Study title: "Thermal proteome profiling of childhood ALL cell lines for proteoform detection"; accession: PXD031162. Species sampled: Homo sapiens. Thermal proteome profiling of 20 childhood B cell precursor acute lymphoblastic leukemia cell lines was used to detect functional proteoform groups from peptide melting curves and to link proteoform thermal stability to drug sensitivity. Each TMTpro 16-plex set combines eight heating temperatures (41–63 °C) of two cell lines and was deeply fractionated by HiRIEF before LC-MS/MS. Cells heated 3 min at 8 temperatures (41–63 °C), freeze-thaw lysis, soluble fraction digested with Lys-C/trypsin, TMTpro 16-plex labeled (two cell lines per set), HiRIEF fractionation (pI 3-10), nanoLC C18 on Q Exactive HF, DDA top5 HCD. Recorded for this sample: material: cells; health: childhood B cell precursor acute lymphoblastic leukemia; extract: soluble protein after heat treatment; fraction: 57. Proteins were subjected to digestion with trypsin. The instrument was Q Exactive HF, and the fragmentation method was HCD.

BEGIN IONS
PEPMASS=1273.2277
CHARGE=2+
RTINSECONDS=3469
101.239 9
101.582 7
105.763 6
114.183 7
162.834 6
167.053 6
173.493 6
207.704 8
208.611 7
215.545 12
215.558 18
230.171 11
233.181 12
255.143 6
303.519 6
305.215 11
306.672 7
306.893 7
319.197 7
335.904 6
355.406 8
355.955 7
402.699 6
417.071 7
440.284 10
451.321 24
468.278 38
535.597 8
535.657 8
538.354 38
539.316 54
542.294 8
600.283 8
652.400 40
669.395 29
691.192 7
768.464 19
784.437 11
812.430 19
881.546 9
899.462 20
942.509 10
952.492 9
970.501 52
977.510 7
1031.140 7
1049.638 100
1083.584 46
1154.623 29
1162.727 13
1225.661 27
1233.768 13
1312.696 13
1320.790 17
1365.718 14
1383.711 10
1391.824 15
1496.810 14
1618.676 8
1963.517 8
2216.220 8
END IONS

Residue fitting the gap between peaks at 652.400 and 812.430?
The two peaks differ by 160.030; this matches cysteine (C) with carbamidomethylation, residue mass 160.031.

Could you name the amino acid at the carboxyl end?
Lysine, K.

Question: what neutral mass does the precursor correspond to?
2544.441 Da, i.e. (m/z − 1.00728) × 2.

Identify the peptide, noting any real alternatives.
1) [+304.2071]-YAIC[+57.0215]SALAASALPALVMSK[+304.2071] [high]

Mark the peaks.
451.321,y1
538.354,y2
669.395,y3
768.464,y4
881.546,y5
1049.638,y7
1162.727,y8
1233.768,y9
1320.790,y10
1391.824,y11
468.278,b1
539.316,b2
652.400,b3
812.430,b4
899.462,b5
970.501,b6
1083.584,b7
1154.623,b8
1225.661,b9
1312.696,b10
1496.810,b12
952.492,b6-18
1365.718,b11-18
440.284,a1
784.437,a4
942.509,a6
305.215,cleaved tag

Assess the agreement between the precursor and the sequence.
Against the calculated m/z of 1273.2225, the error is +4.1 ppm.

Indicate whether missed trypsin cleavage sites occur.
No missed sites.

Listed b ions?
b1, b2, b3, b4, b5, b6, b7, b8, b9, b10 and b12.

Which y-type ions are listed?
y1, y2, y3, y4, y5, y7, y8, y9, y10 and y11.